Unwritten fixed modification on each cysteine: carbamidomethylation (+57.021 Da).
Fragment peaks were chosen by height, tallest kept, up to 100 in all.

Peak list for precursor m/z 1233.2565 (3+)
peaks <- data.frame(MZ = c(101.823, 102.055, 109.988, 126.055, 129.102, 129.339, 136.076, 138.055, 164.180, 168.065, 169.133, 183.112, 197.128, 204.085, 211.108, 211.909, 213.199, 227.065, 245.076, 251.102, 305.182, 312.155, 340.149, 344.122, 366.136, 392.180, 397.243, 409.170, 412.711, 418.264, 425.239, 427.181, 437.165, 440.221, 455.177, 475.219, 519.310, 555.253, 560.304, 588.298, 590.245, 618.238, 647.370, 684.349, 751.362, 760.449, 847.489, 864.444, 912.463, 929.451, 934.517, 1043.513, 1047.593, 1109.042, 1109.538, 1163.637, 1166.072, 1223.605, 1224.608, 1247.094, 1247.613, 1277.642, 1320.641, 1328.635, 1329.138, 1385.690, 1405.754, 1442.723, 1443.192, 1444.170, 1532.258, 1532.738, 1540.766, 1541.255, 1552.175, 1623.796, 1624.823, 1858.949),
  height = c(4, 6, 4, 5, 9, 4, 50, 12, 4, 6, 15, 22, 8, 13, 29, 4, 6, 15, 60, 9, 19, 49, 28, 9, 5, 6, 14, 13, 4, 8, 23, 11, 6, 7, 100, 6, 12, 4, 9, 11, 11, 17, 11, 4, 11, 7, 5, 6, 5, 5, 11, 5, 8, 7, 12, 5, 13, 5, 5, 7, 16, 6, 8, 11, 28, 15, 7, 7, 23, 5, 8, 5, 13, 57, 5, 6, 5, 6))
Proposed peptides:
1. (-17.03)-QVEDYPVDIYYLMDLSFSMKDDLSSIQTLGTK (almost certain)
Mods: cyclisation to pyroglutamate on the N-terminus
Molecular formula: C166H253N35O56S2
Mass error: +0.3 ppm
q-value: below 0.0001
Precursor neutral mass: 3696.748 Da
Stretches of unproven order: Q1-V2, P6-V7, D8-I9, Y11-L12, D14-L15, S16-F17, S18-M19, G30-K32
Ion assignments: 305.182 y3 +GTK; 418.264 y4 +L; 519.310 y5 +T; 647.370 y6 +Q; 760.449 y7 +I; 847.489 y8 +S; 934.517 y9 +S; 1047.593 y10 +L; 1277.642 y12 +DD; 1405.754 y13 +K; 1623.796 y15 +SM; 929.451 y17 2+ +SF; 1043.513 y19 2+ +DL; 1109.042 y20 2+ +M; 1247.094 y22 2+ +YL; 1328.635 y23 2+ +Y; 1442.723 y25 2+ +DI; 1540.766 y27 2+ +PV; 211.108 b2 +(-17.03)-QV; 340.149 b3 +E; 455.177 b4 +D; 618.238 b5 +Y; 129.102 y1-H2O; 1532.258 y27-NH3 2+; 437.165 b4-H2O; 183.112 a2; 312.155 a3; 427.181 a4; 590.245 a5; 169.133 int PV-CO; 197.128 int PV; 227.065 int ED-H2O; 245.076 int ED; 392.180 int DIY; 425.239 int PVDI; 475.219 int DYPV; 588.298 int PVDIY; 751.362 int PVDIYY; 102.055 Imm-E; 136.076 Imm-Y; 1109.538 y20 2+ isotope; 1329.138 y23 2+ isotope

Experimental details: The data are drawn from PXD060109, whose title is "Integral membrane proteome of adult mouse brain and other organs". Organism: Mus musculus. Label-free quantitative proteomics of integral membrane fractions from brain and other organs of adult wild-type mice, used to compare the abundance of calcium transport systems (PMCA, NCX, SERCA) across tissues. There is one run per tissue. Recorded for this sample: genotype: wild type; material: spleen; extract: integral membrane fraction (carbonate-extracted); time: adult. Digestion: trypsin.